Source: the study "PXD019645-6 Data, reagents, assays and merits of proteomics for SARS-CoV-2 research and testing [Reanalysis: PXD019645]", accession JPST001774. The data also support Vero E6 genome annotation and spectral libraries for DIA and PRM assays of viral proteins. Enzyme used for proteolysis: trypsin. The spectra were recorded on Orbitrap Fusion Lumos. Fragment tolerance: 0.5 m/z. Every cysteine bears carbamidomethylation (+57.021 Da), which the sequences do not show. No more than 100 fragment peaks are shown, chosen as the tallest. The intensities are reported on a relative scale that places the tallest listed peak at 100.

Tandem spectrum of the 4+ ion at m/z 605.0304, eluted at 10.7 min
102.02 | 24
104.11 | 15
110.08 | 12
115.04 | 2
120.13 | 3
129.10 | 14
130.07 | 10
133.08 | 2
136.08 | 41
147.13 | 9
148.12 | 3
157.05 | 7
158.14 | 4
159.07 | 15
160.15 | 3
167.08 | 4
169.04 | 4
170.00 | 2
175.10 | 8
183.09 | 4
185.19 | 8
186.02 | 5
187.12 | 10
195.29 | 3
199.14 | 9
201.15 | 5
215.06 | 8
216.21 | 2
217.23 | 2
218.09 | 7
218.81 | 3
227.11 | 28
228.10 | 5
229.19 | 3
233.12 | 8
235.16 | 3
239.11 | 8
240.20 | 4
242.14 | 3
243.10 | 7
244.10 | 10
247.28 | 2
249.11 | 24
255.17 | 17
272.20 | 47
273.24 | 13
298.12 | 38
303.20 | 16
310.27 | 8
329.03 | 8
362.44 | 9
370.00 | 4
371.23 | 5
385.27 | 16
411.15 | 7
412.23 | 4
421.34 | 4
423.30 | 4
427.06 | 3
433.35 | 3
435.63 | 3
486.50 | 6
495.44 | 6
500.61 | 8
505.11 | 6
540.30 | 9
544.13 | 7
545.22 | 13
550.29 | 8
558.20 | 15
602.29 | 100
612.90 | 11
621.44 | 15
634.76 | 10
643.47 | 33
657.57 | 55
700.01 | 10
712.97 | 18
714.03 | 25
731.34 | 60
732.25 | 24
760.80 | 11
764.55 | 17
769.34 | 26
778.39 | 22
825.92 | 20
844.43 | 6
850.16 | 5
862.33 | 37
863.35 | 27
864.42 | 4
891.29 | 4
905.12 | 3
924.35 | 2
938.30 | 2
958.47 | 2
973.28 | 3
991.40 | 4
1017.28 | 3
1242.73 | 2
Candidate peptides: {"HTNKYEGWPEALEMEGCIPR": 0.99}
Mods: only the fixed ones; Molecular formula: C105H157N29O33S2; Mass error: -0.6 ppm; Matched intensity: 48%; Backbone bonds with an ion: 11 of 19; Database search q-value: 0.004; Neutral mass: 2416.092 Da; Stretches of unproven order: N3-A11
Marked peaks:
* 602.29 = y5
* 731.34 = y6
* 657.57 = b11++
* 272.20 = y2
* 136.08 = Imm-Y
* 862.33 = y7
* 769.34 = b13-H2O++
* 714.03 = b12++
* 732.25 = y6 M+1
* 778.39 = b13++
* 255.17 = y2-NH3
* 385.27 = y3
* 104.11 = Imm-M
* 159.07 = Imm-W
* 545.22 = y4
* 110.08 = Imm-H
* 760.80 = y19+++
* 612.90 = b10-H2O++
* 175.10 = y1
* 239.11 = b2
* 157.05 = y1-H2O
* 991.40 = y8
* 120.13 = b2++